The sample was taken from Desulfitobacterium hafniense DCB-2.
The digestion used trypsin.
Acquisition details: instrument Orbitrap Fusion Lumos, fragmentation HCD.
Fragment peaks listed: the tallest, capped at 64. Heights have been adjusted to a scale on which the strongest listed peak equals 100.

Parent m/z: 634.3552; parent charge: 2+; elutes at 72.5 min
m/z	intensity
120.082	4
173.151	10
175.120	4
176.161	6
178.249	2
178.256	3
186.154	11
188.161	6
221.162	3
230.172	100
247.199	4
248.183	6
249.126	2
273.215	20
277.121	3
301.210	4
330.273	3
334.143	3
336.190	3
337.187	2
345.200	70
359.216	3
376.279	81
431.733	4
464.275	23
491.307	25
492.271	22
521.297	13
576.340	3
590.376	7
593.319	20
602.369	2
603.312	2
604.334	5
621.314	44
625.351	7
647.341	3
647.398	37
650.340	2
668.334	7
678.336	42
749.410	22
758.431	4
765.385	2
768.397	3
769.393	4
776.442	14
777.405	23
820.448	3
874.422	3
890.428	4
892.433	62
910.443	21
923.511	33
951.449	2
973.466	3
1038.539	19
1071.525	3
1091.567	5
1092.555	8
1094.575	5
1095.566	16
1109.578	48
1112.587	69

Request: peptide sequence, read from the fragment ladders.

Precursor neutral mass is 1266.696 Da (m/z 634.3552, charge state 2+).

y ladder, read from the C-terminal end, beginning with water plus a proton (19.018):
y1 376.279: +357.261 = K(+229.16)
y2 491.307: +115.028 = D
y3 590.376: +99.069 = V
y4 647.398: +57.022 = G
y5 776.442: +129.044 = E
y6 923.511: +147.069 = F
What remains between the final y ion and the whole peptide (MH+)? 344.19 = D with the terminal +229.16

b ladder from the N-terminus, baseline proton = 1.007:
b1 345.200: +344.193 = D with the terminal +229.16
b2 492.271: +147.071 = F
b3 621.314: +129.043 = E
b4 678.336: +57.022 = G
b5 777.405: +99.069 = V
b6 892.433: +115.028 = D
Between the last b ion and the whole peptide (MH+ - H2O): 357.26 = K(+229.16)

It matches [TMT6plex]-DFEGVDK[TMT6plex], which is 1266.686 Da by calculation.

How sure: 99%
Annotation:
| m/z | ion |
|---|---|
| 120.082 | imm. F |
| 230.172 | whole tag |
| 249.126 | int FE-CO |
| 277.121 | int FE |
| 334.143 | int FEG |
| 345.200 | b1 |
| 376.279 | y1 |
| 464.275 | a2 |
| 491.307 | y2 |
| 492.271 | b2 |
| 590.376 | y3 |
| 593.319 | a3 |
| 621.314 | b3 |
| 625.351 | parent-H2O++ |
| 647.398 | y4 |
| 650.340 | a4 |
| 678.336 | b4 |
| 749.410 | a5 |
| 758.431 | y5-H2O |
| 776.442 | y5 |
| 777.405 | b5 |
| 874.422 | b6-H2O |
| 892.433 | b6 |
| 923.511 | y6 |